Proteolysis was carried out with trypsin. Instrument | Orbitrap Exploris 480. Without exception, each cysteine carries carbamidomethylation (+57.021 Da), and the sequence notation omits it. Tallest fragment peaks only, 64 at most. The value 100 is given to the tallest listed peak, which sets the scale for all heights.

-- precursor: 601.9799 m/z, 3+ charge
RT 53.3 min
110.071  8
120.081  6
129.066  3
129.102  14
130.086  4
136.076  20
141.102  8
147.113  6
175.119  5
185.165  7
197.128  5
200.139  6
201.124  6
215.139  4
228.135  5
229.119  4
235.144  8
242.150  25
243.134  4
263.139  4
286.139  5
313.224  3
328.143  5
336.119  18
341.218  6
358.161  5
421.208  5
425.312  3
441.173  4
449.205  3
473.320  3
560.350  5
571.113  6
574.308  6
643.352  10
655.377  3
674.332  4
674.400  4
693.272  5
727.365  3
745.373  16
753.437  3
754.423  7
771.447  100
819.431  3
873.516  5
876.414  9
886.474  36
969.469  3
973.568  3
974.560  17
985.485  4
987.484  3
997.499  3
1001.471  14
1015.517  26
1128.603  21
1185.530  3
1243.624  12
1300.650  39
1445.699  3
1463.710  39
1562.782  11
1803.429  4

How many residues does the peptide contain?
Length: 17 residues.

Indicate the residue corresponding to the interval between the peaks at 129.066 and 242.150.
For a gap of 113.084, the match is leucine or isoleucine (L/I), with residue mass 113.084.

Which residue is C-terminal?
Residue: lysine (K).

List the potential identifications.
1. GAIVYGDLEDPNSAVRK (very strong)

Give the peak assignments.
{"771.447": "y7", "1300.650": "y12", "1463.710": "y13", "886.474": "y8", "1015.517": "y9", "242.150": "b3", "1128.603": "y10", "136.076": "imm Y", "336.119": "internal YGD", "129.102": "y1-H2O", "1243.624": "y11", "1562.782": "y14", "235.144": "internal VY-CO", "754.423": "y7-NH3", "147.113": "y1", "201.124": "internal DL-CO", "341.218": "b4", "286.139": "internal GDL", "358.161": "internal DLE", "560.350": "y5", "243.134": "internal LE", "674.400": "y6", "215.139": "internal LE-CO", "130.086": "y1-NH3", "263.139": "internal VY", "229.119": "internal DL", "313.224": "a4", "1445.699": "y13-H2O", "753.437": "y7-H2O", "449.205": "internal YGDL", "997.499": "y9-H2O", "473.320": "y4", "129.066": "b2"}